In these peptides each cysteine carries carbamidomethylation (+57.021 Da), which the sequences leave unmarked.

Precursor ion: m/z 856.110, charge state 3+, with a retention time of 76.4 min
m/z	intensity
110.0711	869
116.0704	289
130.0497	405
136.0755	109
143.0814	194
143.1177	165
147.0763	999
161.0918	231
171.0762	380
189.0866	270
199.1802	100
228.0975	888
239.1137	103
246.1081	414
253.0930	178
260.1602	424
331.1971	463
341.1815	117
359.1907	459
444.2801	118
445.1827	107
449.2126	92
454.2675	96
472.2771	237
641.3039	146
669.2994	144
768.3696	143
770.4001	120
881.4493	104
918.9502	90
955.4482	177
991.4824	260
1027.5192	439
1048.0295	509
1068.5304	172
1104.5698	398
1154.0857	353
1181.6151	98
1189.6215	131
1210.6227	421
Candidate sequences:
1. STGLILDSGATHTTAIPVHDGYVLQ (prob. 90%)
PTMs: none
Calculated monoisotopic mass: 2565.3075 Da
Bonds covered: 8 of 24
Taxon: Homo sapiens
Cleavage: one end was not made by the enzyme
Order not fixed by the main ion series: S1-T2, D7-I16, P17-V23
Peak assignments:
110.0711	869	H immonium
116.0704	289	n/a
130.0497	405	y1-NH3
136.0755	109	Y immonium
143.0814	194	n/a
143.1177	165	n/a
147.0763	999	y1
161.0918	231	a2
171.0762	380	b2-H2O
189.0866	270	b2
199.1802	100	n/a
228.0975	888	b3-H2O
239.1137	103	int(TH)
246.1081	414	b3
253.0930	178	int(HD)
260.1602	424	y2
331.1971	463	a4
341.1815	117	b4-H2O
359.1907	459	b4
444.2801	118	a5
445.1827	107	n/a
449.2126	92	int(PVHD)
454.2675	96	b5-H2O
472.2771	237	b5
641.3039	146	n/a
669.2994	144	int(PVHDGY)
768.3696	143	n/a
770.4001	120	b16++
881.4493	104	y17-H2O++
918.9502	90	n/a
955.4482	177	n/a
991.4824	260	y19++
1027.5192	439	y9
1048.0295	509	y20++
1068.5304	172	n/a
1104.5698	398	n/a
1154.0857	353	b23++
1181.6151	98	n/a
1189.6215	131	y23++
1210.6227	421	b24++

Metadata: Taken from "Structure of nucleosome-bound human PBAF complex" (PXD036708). Sample organism: Homo sapiens. Sample details: strain: Expi293F; material: purified recombinant PBAF complex bound to acetylated nucleosome; treatment: DSS cross-linking with ADP-BeF3. The peptides come from proteins digested with trypsin. Setup: Q Exactive, HCD.